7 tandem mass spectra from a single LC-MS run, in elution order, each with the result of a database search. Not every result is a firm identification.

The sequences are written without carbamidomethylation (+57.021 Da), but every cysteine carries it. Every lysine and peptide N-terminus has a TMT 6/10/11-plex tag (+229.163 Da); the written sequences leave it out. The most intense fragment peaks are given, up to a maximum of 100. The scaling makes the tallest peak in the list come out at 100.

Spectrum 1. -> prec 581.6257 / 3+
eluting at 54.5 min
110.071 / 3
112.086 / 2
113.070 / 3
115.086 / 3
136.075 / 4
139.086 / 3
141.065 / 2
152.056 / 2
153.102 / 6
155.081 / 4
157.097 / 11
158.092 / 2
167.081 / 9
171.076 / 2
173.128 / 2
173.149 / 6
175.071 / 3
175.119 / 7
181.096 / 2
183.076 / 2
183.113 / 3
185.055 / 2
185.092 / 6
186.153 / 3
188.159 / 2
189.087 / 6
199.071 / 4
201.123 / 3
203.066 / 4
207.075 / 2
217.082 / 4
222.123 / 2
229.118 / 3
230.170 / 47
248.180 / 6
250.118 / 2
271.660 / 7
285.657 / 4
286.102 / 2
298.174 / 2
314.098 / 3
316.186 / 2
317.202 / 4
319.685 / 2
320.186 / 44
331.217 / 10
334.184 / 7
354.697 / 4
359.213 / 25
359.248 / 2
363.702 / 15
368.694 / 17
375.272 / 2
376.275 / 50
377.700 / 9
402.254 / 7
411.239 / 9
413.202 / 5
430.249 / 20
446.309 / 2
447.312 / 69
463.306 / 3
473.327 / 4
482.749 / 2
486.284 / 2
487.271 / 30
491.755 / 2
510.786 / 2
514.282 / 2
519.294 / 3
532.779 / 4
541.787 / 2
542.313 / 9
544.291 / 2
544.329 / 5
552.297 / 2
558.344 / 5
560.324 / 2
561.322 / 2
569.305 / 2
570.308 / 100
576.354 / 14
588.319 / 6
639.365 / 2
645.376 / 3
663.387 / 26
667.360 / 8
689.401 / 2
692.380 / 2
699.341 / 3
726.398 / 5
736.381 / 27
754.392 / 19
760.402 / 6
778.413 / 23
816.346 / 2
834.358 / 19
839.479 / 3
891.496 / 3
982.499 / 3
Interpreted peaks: 376.275 [y1+ +K]; 447.312 [y2+ +A]; 576.354 [y3+ +E]; 663.387 [y4+ +S]; 778.413 [y5+ +D]; 891.496 [y6+ +L]; 359.213 [b1+ +E]; 430.249 [b2+ +A]; 487.271 [b3+ +G]; 359.248 [y1-NH3+]; 558.344 [y3-H2O+]; 645.376 [y4-H2O+]; 760.402 [y5-H2O+]; 570.308 [b4-H3PO4+]; 667.360 [b5-H3PO4+]; 754.392 [b6-H3PO4+]; 834.358 [b6-H2O+]; 982.499 [b8-H3PO4+]; 331.217 [a1+]; 402.254 [a2+]; 157.097 [internal PS-CO]; 167.081 [internal PS-H2O]; 173.128 [internal SL-CO]; 175.071 [internal DS-CO]; 183.113 [internal SL-H2O]; 185.055 [internal DS-H2O]; 185.092 [internal PS]; 189.087 [internal SE-CO]; 199.071 [internal SE-H2O]; 201.123 [internal SL]; 203.066 [internal DS]; 217.082 [internal SE]; 229.118 [internal LD]; 298.174 [internal PSL]; 413.202 [internal PSLD]; 230.170 [whole tag]
Best candidate: EAGT(ph)PSLDSEAK (0.98)
Precursor error: +0.7 ppm
Intensity explained: 65%
Observed mass: 1741.855 Da
Order not shown by the fragments: T4-S6

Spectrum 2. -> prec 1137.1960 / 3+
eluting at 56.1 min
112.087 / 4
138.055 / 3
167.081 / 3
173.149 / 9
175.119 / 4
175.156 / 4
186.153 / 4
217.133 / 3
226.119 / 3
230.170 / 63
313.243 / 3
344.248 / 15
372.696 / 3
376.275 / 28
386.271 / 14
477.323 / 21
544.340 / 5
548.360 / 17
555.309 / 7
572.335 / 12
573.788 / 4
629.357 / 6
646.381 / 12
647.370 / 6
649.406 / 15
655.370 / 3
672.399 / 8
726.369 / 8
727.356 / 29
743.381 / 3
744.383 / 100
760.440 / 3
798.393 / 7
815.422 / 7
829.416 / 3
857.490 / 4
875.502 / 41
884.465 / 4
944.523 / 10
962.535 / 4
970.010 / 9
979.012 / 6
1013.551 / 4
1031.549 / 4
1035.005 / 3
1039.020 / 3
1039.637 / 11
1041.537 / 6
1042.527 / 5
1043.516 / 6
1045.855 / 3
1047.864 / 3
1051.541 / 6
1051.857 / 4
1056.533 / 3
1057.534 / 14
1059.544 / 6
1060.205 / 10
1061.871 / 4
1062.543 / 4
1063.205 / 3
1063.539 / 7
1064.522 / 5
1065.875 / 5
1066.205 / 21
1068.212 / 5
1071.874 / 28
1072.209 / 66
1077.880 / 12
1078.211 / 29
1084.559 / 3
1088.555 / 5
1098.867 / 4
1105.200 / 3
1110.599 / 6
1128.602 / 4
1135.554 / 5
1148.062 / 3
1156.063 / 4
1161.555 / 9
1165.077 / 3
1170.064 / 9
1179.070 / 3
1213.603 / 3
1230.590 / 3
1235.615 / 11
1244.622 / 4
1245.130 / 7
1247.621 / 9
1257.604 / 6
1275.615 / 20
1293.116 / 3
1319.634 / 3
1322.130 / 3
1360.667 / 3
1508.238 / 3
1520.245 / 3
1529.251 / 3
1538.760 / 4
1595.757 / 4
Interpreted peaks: 376.275 [y1+ +K]; 477.323 [y2+ +T]; 548.360 [y3+ +A]; 649.406 [y4+ +T]; 875.502 [y6+ +PE]; 386.271 [b1+ +R]; 572.335 [b3+ +GE]; 629.357 [b4+ +G]; 744.383 [b5+ +D]; 372.696 [b5++]; 815.422 [b6+ +A]; 1059.544 [b8+ +PF]; 573.788 [b9++ +S]; 1275.615 [b10+ +E]; 760.440 [y5-H2O+]; 857.490 [y6-H2O+]; 944.523 [y7-H3PO4+]; 1031.549 [y8-H3PO4+]; 1128.602 [y9-H3PO4+]; 555.309 [b3-NH3+]; 726.369 [b5-H2O+]; 727.356 [b5-NH3+]; 798.393 [b6-NH3+]; 1041.537 [b8-H2O+]; 1257.604 [b10-H2O+]; 1043.516 [b18-H3PO4++]; 1135.554 [b20-H3PO4++]; 544.340 [a3+]; 1247.621 [a10+]; 112.087 [immonium R-NH3]; 230.170 [whole tag]
Best candidate: RGEGDAPFSEPGTTS(ph)TQRPSS(ph)PETATK (0.25); RGEGDAPFSEPGT(ph)TSTQRPSS(ph)PETATK (0.20); RGEGDAPFSEPGTT(ph)STQRPSS(ph)PETATK (0.20); RGEGDAPFSEPGTTST(ph)QRPSS(ph)PETATK (0.15)
Observed mass: 3408.566 Da

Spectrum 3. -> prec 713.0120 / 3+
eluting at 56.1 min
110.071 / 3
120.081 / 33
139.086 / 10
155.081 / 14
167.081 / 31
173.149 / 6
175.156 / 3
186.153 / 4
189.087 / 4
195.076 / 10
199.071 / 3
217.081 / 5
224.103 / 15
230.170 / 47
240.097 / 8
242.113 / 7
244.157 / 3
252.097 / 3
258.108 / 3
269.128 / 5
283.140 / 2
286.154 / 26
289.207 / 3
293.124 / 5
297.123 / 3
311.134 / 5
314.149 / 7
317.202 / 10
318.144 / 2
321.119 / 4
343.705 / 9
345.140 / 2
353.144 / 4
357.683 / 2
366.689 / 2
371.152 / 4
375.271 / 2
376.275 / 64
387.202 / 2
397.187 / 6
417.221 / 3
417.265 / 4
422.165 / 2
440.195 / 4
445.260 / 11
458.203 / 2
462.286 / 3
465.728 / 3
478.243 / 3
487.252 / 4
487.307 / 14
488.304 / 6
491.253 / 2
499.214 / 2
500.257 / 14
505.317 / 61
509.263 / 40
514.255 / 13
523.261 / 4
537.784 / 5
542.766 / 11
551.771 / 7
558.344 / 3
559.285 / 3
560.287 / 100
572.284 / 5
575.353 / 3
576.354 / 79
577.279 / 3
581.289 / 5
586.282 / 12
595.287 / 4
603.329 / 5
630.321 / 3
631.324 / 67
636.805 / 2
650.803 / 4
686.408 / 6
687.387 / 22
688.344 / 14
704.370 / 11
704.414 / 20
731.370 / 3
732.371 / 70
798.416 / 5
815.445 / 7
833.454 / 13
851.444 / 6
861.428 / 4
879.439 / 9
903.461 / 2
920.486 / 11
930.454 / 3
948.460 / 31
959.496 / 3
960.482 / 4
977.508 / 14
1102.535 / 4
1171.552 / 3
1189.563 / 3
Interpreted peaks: 376.275 [y1+ +K]; 417.221 [y4++ +Y(ph)TL]; 948.460 [y5+ +D]; 688.344 [y8++ +RRD]; 1189.563 [b7+]; 595.287 [b7++]; 930.454 [y5-H2O+]; 465.728 [y5-H2O++]; 1171.552 [b7-H2O+]; 586.282 [b7-H2O++]; 110.071 [immonium H]; 230.170 [whole tag]
Best candidate: IHDS(ph)RRDDY(ph)TLK (0.80)
Observed mass: 2136.014 Da

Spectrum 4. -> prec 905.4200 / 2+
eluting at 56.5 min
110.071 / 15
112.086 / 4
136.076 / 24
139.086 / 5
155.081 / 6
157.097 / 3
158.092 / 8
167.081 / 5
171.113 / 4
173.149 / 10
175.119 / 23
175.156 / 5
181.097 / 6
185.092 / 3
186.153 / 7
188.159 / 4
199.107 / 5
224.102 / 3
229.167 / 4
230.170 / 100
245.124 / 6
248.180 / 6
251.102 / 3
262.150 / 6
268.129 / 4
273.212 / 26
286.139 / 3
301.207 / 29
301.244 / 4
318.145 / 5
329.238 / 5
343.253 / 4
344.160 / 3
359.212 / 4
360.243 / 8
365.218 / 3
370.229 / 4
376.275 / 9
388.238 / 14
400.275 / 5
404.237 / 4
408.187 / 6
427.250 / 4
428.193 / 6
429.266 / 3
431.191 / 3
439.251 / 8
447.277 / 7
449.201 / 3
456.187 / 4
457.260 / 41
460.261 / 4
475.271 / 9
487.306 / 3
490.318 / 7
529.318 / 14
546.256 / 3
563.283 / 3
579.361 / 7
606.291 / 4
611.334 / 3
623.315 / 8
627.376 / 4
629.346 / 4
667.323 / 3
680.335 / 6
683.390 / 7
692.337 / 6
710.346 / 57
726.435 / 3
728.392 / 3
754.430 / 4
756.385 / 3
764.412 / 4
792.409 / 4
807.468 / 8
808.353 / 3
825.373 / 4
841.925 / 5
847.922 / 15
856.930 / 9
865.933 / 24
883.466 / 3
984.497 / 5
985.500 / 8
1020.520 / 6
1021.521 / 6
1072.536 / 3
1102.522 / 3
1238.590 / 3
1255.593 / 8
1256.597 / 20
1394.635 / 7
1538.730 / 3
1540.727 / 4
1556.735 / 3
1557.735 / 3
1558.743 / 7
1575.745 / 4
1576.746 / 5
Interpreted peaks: 175.119 [y1+ +R]; 262.150 [y2+ +S]; 623.315 [y5+ +PTY]; 301.207 [b1+ +A]; 388.238 [b2+ +S]; 475.271 [b3+ +S]; 629.346 [b5+ +PG]; 792.409 [b6+ +Y]; 1020.520 [b8+ +ID]; 158.092 [y1-NH3+]; 245.124 [y2-NH3+]; 408.187 [y3-NH3+]; 606.291 [y5-NH3+]; 692.337 [y6-H3PO4+]; 370.229 [b2-H2O+]; 457.260 [b3-H2O+]; 611.334 [b5-H2O+]; 273.212 [a1+]; 360.243 [a2+]; 447.277 [a3+]; 764.412 [a6+]; 318.145 [internal PGY]; 449.201 [internal GYID]; 546.256 [internal PGYID]; 112.086 [immonium R-NH3]; 136.076 [immonium Y]; 230.170 [whole tag]; 1021.521 [b8+ isotope]
Best candidate: ASSPGYIDS(ph)PTYSR (0.45); ASS(ph)PGYIDSPTYSR (0.40); ASSPGY(ph)IDSPTYSR (0.15)
Observed mass: 1808.825 Da

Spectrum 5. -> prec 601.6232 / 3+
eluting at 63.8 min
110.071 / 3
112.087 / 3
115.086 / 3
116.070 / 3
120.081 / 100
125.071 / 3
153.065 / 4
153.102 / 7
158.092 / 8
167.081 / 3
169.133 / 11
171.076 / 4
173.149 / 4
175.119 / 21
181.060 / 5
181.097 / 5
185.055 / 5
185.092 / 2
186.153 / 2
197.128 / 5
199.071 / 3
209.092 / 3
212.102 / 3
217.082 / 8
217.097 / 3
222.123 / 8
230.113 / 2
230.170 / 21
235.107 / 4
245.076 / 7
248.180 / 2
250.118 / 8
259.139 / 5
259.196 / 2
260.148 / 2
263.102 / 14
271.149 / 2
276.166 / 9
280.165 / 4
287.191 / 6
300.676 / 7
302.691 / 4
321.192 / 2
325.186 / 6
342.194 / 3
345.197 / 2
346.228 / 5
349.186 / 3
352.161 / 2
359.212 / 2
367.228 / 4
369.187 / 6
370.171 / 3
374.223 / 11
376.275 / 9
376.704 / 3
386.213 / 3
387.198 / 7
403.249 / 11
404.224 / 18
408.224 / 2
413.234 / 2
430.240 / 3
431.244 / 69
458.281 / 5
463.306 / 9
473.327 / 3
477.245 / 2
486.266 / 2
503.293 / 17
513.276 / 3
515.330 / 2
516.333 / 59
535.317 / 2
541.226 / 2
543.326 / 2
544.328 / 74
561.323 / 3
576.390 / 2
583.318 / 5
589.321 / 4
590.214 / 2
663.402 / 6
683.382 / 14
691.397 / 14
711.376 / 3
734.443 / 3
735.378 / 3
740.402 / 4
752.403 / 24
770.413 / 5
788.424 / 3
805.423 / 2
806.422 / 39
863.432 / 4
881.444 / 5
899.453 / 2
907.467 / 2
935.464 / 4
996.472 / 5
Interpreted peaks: 175.119 [y1+ +R]; 276.166 [y2+ +T]; 404.224 [y3+ +Q]; 503.293 [y4+ +V]; 300.676 [y5++ +P]; 287.191 [b1+ +G]; 374.223 [b2+ +S]; 431.244 [b3+ +G]; 544.328 [b4+ +I]; 691.397 [b5+ +F]; 806.422 [b6+ +D]; 935.464 [b7+ +E]; 158.092 [y1-NH3+]; 259.139 [y2-NH3+]; 386.213 [y3-H2O+]; 387.198 [y3-NH3+]; 486.266 [y4-NH3+]; 583.318 [y5-NH3+]; 683.382 [y6-H3PO4+]; 342.194 [y6-H3PO4++]; 770.413 [y7-H3PO4+]; 899.453 [y8-H3PO4+]; 413.234 [b3-H2O+]; 259.196 [a1+]; 346.228 [a2+]; 403.249 [a3+]; 516.333 [a4+]; 663.402 [a5+]; 907.467 [a7+]; 169.133 [internal PV-CO]; 197.128 [internal PV]; 199.071 [internal ES-H2O]; 212.102 [internal QT-H2O]; 217.082 [internal ES]; 230.113 [internal QT]; 235.107 [internal FD-CO]; 245.076 [internal DE]; 263.102 [internal FD]; 325.186 [internal PVQ]; 112.087 [immonium R-NH3]; 120.081 [immonium F]; 230.170 [whole tag]
Best candidate: GSGIFDEST(ph)PVQTR (0.98)
Precursor error: +1.5 ppm
Intensity explained: 73%
Observed mass: 1801.848 Da
Order not shown by the fragments: S8-T9

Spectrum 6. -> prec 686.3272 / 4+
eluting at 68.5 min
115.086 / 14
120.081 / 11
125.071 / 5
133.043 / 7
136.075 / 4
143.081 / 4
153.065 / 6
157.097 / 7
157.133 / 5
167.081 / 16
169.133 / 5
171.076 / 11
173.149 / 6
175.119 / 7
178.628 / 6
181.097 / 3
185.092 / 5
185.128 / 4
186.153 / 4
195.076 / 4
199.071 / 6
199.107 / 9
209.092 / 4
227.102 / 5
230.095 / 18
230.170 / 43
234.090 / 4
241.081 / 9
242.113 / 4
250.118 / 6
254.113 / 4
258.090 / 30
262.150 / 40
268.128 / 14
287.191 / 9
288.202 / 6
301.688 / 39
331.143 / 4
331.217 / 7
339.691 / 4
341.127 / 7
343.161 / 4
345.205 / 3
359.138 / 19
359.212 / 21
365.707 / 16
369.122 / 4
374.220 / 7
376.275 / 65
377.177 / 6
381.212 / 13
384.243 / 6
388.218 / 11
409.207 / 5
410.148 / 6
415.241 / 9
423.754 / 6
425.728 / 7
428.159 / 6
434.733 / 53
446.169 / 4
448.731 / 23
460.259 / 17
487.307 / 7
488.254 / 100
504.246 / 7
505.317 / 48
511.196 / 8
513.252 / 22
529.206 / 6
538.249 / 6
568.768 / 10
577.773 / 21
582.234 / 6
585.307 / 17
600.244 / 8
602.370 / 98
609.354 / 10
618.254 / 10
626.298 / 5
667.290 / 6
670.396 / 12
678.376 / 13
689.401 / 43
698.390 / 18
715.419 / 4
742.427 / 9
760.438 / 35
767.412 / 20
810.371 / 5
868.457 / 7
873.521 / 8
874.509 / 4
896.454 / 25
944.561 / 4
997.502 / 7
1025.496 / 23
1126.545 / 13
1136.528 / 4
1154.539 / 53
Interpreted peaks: 376.275 [y1+ +K]; 505.317 [y2+ +E]; 602.370 [y3+ +P]; 301.688 [y3++]; 689.401 [y4+ +S]; 345.205 [y4++]; 760.438 [y5+ +A]; 873.521 [y6+ +I]; 944.561 [y7+ +A]; 359.212 [b1+ +E]; 488.254 [b2+ +E]; 585.307 [b3+ +P]; 698.390 [b4+ +L]; 487.307 [y2-H2O+]; 742.427 [y5-H2O+]; 767.412 [b5-H3PO4+]; 896.454 [b6-H3PO4+]; 1025.496 [b7-H3PO4+]; 1154.539 [b8-H3PO4+]; 331.217 [a1+]; 460.259 [a2+]; 670.396 [a4+]; 157.097 [internal SP-CO]; 157.133 [internal AI-CO]; 167.081 [internal SP-H2O]; 185.092 [internal SP]; 185.128 [internal AI]; 199.107 [internal EP-CO]; 209.092 [internal EP-H2O]; 227.102 [internal EP]; 230.095 [internal PC-CO]; 258.090 [internal PC]; 341.127 [internal PCT-H2O]; 359.138 [internal PCT]; 446.169 [internal PCTS]; 618.254 [internal PCTSTA]; 133.043 [immonium C(cam)]; 230.170 [whole tag]
Best candidate: EEPLS(ph)EEEPCTSTAIASPEK (0.99)
Precursor error: +1.3 ppm
Intensity explained: 61%
Observed mass: 2741.280 Da
Order not shown by the fragments: S5-T13

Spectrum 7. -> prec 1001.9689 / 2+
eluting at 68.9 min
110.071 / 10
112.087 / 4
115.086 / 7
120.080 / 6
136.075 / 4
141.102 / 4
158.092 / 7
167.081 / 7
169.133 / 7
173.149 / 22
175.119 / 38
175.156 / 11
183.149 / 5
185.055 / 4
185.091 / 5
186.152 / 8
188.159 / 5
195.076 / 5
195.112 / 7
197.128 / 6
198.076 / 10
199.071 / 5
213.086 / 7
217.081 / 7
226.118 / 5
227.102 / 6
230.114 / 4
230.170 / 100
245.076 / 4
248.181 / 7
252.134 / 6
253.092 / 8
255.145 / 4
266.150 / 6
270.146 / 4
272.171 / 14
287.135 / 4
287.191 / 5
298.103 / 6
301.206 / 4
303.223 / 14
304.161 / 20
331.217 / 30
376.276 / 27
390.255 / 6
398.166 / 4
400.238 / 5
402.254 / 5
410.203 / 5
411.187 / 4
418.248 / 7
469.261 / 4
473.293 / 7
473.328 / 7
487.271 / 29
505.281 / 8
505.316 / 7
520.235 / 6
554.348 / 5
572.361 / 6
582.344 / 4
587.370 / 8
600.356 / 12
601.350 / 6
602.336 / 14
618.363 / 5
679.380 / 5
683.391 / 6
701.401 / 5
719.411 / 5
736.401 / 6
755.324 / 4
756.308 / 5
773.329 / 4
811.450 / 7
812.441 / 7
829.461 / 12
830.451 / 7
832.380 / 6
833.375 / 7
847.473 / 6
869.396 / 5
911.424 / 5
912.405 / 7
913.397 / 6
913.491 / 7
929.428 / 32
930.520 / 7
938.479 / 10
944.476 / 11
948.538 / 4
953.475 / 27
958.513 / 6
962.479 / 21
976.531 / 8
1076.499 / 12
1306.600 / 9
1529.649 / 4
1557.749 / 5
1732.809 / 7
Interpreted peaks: 175.119 [y1+ +R]; 304.161 [y2+ +E]; 520.235 [y4+ +SE]; 832.380 [y7+ +PSQ]; 929.428 [y8+ +P]; 1076.499 [y9+ +F]; 331.217 [b1+ +T]; 418.248 [b2+ +S]; 505.281 [b3+ +S]; 618.363 [b4+ +L]; 158.092 [y1-NH3+]; 287.135 [y2-NH3+]; 911.424 [y8-H2O+]; 912.405 [y8-NH3+]; 400.238 [b2-H2O+]; 487.271 [b3-H2O+]; 600.356 [b4-H2O+]; 701.401 [b5-H3PO4+]; 829.461 [b6-H3PO4+]; 976.531 [b7-H3PO4+]; 303.223 [a1+]; 390.255 [a2+]; 410.203 [internal PPSQ]; 112.087 [immonium R-NH3]; 120.080 [immonium F]; 230.170 [whole tag]
Best candidate: TSSLT(ph)QFPPSQSEER (0.98)
Precursor error: -0.8 ppm
Intensity explained: 42%
Observed mass: 2001.923 Da
Order not shown by the fragments: T5-Q6, P9-Q11, S12-E13

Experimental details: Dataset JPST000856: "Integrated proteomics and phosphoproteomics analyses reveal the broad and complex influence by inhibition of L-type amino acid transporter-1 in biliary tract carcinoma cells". Sample source (organism): Homo sapiens. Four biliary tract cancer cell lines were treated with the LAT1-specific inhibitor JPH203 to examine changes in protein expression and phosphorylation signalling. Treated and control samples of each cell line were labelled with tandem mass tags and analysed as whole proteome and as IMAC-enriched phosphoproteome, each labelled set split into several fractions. Sample conditions: strain: HuCCT1; material: biliary tract cancer cells; extract: IMAC phosphopeptide enrichment. The peptides come from proteins digested with trypsin. MS instrument: Q Exactive.